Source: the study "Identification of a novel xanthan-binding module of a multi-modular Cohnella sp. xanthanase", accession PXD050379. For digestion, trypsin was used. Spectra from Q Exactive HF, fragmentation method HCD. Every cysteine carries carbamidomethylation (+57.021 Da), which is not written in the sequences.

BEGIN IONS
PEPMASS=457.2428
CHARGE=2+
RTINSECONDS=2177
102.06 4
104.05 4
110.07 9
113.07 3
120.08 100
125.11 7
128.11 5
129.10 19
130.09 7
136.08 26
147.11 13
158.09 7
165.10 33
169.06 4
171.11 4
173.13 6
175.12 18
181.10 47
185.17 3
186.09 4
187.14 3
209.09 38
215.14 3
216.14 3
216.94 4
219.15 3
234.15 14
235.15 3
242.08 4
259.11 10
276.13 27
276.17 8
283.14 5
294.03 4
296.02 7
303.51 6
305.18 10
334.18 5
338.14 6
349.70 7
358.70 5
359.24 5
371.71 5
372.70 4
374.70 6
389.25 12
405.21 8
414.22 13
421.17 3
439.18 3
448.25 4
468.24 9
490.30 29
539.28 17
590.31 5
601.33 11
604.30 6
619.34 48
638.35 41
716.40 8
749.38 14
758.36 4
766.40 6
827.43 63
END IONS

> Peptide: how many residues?
Its length is 8 residues.

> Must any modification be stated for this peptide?
Modifications to report: none.

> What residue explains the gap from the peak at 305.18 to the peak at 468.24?
Measured gap 163.06 versus residue mass 163.06: a match to tyrosine (Y).

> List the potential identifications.
FQVAYASK
Estimated confidence: 0.99

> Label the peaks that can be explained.
- imm(F), 120.08
- y1-H2O, 129.10
- y1-NH3, 130.09
- imm(Y), 136.08
- y1, 147.11
- y2-H2O, 216.14
- y2, 234.15
- b2-NH3, 259.11
- b2, 276.13
- y3, 305.18
- int(VAY), 334.18
- y7-H2O^2, 374.70
- int(VAYA), 405.21
- y4, 468.24
- y5, 539.28
- y6, 638.35
- y7-NH3, 749.38
- y7, 766.40